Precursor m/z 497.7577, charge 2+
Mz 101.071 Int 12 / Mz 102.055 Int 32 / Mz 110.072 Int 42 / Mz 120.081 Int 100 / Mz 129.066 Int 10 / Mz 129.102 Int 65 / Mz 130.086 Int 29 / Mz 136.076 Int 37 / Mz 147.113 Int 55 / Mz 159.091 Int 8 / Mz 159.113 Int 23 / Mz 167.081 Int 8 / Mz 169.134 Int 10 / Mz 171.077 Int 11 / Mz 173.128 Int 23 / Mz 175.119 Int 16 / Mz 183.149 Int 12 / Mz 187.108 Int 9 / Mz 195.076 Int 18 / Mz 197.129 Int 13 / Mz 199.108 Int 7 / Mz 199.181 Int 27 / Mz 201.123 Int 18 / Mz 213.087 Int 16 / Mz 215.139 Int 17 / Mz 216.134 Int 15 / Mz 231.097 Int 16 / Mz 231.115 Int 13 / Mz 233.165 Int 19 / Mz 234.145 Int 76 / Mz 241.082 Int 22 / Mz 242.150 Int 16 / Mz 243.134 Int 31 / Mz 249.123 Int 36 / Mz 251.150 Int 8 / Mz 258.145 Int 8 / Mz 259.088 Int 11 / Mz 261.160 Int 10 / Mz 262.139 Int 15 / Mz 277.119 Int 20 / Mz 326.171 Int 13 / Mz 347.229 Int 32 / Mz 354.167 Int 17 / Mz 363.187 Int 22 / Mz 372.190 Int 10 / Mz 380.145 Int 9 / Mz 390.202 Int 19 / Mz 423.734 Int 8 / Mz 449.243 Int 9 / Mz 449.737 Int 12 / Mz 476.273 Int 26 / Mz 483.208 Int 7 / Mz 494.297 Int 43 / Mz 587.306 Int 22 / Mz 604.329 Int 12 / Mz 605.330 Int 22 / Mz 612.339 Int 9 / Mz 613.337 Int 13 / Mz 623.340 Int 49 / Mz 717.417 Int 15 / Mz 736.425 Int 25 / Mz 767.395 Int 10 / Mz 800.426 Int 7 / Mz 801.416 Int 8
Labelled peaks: 147.11 [y1]; 234.15 [y2]; 347.23 [y3]; 494.30 [y4]; 623.34 [y5]; 736.43 [y6]; 129.10 [y1-18]; 130.09 [y1-17]; 216.13 [y2-18]; 605.33 [y5-18]; 241.08 [b2-18]; 354.17 [b3-18]; 483.21 [b4-18]; 102.06 [a1]; 231.10 [a2]; 173.13 [int(LS-28)]; 201.12 [int(LS)]; 215.14 [int(EI-28)]; 233.17 [int(FL-28)]; 243.13 [int(EI)]; 249.12 [int(EF-28)]; 261.16 [int(FL)]; 277.12 [int(EF)]; 372.19 [int(IEF-18)]; 390.20 [int(IEF)]; 120.08 [F immonium]
Candidates, best first:
1) EEIEFLSK	99%
Theoretical neutral mass: 993.5019 Da
Matched intensity: 60%
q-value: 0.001
Protein: T-complex protein 1 subunit delta (CCT4, P39078)
Location: 319-326

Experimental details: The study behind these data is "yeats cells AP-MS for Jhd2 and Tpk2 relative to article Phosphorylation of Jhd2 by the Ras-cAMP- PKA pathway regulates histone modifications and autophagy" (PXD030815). This one is from Saccharomyces cerevisiae. Conditions of this sample: material: affinity-purified protein complexes from cell lysate; medium: YPD rich medium; time: grown to OD600 1.0; extract: anti-FLAG or IgG bead affinity purification, on-bead trypsin digest. The digest was prepared with trypsin. The instrument was Q Exactive HF, and the fragmentation method was HCD.